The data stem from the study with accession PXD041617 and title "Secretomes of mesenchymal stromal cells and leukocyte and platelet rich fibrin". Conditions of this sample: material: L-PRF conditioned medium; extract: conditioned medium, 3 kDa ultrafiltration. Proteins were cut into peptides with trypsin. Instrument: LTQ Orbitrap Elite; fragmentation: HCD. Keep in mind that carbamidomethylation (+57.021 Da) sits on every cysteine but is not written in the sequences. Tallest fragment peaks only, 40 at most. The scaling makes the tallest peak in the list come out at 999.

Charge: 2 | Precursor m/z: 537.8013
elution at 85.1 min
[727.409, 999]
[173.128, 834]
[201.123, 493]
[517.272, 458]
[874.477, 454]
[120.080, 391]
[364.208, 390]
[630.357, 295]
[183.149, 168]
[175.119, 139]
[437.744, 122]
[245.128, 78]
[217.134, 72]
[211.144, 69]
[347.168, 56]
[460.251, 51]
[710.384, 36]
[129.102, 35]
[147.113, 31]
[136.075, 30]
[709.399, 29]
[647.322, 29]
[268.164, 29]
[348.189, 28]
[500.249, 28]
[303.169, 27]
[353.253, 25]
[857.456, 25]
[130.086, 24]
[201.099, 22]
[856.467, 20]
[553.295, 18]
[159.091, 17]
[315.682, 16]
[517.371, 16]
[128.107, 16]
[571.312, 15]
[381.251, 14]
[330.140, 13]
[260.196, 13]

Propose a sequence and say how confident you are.
TVFPIGIGDR
Confidence in the match: 0.99

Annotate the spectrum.
m/z 120.080: Imm-F
m/z 173.128: a2
m/z 175.119: y1
m/z 183.149: internal PI-CO
m/z 201.123: b2
m/z 211.144: internal PI
m/z 217.134: internal FP-CO
m/z 245.128: internal FP
m/z 268.164: internal PIG
m/z 315.682: y6++
m/z 330.140: y3-NH3
m/z 347.168: y3
m/z 348.189: b3
m/z 364.208: y7++
m/z 381.251: internal PIGI
m/z 437.744: y8++
m/z 460.251: y4
m/z 500.249: y5-NH3
m/z 517.272: y5
m/z 553.295: internal PIGIGD
m/z 630.357: y6
m/z 709.399: y7-H2O
m/z 710.384: y7-NH3
m/z 727.409: y7
m/z 856.467: y8-H2O
m/z 857.456: y8-NH3
m/z 874.477: y8

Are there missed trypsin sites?
Count: 0.

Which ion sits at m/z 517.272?
m/z 517.272: y5, the last 5 residues (GIGDR), charge 1+.

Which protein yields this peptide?
von Willebrand factor (VWF, P04275), residues 1821 to 1830.